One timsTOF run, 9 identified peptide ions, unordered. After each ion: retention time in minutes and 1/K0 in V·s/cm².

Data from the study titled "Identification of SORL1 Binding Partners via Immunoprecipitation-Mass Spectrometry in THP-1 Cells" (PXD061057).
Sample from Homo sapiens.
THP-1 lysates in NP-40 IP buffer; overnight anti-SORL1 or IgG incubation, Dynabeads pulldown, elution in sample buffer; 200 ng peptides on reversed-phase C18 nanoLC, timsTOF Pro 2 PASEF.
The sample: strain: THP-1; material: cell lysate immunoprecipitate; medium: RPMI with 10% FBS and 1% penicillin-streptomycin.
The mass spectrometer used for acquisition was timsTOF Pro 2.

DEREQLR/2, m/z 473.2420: 10.0 min, 1/K0 0.802
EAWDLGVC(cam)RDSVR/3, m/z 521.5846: 37.5 min, 1/K0 0.797
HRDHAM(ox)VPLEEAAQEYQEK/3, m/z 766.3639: 28.4 min, 1/K0 0.898
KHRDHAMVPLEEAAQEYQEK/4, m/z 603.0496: 29.3 min, 1/K0 0.885
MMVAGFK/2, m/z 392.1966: 30.2 min, 1/K0 0.712
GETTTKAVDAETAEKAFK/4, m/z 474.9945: 26.7 min, 1/K0 0.795
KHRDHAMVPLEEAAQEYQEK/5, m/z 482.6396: 29.5 min, 1/K0 0.788
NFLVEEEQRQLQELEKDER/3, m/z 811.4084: 51.8 min, 1/K0 0.998
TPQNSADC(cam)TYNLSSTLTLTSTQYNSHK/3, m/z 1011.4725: 46.9 min, 1/K0 1.095